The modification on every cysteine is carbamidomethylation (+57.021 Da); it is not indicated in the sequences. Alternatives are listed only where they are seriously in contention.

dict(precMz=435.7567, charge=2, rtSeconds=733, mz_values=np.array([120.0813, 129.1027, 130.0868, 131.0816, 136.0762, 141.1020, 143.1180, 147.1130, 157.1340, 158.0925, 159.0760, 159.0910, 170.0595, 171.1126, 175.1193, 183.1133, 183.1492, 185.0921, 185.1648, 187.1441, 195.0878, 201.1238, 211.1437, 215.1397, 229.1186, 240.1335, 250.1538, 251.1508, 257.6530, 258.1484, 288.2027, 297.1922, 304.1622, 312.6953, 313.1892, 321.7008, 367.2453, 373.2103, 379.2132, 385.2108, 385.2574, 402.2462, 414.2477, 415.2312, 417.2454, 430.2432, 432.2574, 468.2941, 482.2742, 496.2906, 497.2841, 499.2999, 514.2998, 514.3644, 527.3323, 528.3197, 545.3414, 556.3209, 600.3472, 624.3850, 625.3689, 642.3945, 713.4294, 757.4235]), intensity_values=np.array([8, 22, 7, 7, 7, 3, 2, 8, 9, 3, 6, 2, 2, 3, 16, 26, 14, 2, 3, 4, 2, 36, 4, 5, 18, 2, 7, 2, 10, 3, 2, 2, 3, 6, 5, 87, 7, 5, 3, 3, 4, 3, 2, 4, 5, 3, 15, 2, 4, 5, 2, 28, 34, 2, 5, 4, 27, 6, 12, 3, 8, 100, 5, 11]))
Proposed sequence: LDPIREK (confidence 0.99)
Molecular formula: C38H67N11O12
Calculated monoisotopic mass: 869.4971 Da
Precursor mass error: +2.0 ppm
Share of listed intensity explained: 62%
Protein: Tyrosine--tRNA ligase, cytoplasmic (YARS1, P54577)
Position in protein: 321-327
Cleavage: one end was not made by the enzyme
Stretches of unproven order: R5-E6
Assigned peaks:
147.11,y1
432.26,y3
545.34,y4
642.39,y5
321.70,y5^2
757.42,y6
379.21,y6^2
229.12,b2
129.10,y1-H2O
130.09,y1-NH3
258.15,y2-H2O
414.25,y3-H2O
415.23,y3-NH3
527.33,y4-H2O
528.32,y4-NH3
624.39,y5-H2O
625.37,y5-NH3
312.70,y5-H2O^2
313.19,y5-NH3^2
201.12,a2
183.15,internal PI-CO
211.14,internal PI
367.25,internal PIR
482.27,internal DPIR
496.29,internal PIRE

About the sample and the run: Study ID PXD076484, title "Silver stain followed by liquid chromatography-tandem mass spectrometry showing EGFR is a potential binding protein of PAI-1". Species: Homo sapiens. Experimental condition: strain: Panc-1; material: pancreatic ductal adenocarcinoma cells; treatment: pull-down with bait Flag-PAI-1; extract: anti-Flag immunoprecipitate. The proteins had been digested by trypsin. Spectra were recorded on Q Exactive Plus using HCD fragmentation.